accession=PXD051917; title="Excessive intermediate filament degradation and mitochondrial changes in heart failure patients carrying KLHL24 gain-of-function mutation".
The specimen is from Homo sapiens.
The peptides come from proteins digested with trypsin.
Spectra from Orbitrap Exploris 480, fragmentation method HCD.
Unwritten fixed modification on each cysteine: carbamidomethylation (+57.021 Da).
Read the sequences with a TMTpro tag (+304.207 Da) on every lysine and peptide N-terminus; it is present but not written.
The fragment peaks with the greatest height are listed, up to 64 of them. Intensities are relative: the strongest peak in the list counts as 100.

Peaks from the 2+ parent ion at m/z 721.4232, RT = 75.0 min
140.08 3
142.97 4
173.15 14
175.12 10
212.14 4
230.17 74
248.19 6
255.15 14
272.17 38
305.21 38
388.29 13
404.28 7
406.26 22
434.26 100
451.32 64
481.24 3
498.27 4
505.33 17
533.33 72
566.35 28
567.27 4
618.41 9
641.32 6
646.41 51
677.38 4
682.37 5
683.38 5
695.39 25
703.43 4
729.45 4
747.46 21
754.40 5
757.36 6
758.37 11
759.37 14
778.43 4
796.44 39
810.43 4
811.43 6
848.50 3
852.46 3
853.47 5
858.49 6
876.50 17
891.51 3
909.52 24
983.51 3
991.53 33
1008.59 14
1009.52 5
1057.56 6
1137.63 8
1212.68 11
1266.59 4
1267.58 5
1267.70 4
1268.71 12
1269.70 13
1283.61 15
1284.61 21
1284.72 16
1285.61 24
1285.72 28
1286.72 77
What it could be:
  EVLTEDK (confident)
Monoisotopic mass: 1440.8321 Da
Error: -0.2 ppm
Intensity explained: 53%
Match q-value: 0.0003
From protein: Ubiquitin-like modifier-activating enzyme 1 (UBA1, P22314)
Protein's organism: Homo sapiens
Measured neutral mass: 1440.832 Da
Fragment assignments: 434.26 (b1); 533.33 (b2); 451.32 (y1); 646.41 (b3); 796.44 (y4); 305.21 (cleaved tag); 991.53 (b6); 566.35 (y2); 695.39 (y3); 909.52 (y5); 406.26 (a1); 747.46 (b4); 876.50 (b5); 505.33 (a2); 1008.59 (y6); 618.41 (a3); 858.49 (b5-H2O); 729.45 (b4-H2O); 778.43 (y4-H2O); 677.38 (y3-H2O); 848.50 (a5); 891.51 (y5-H2O)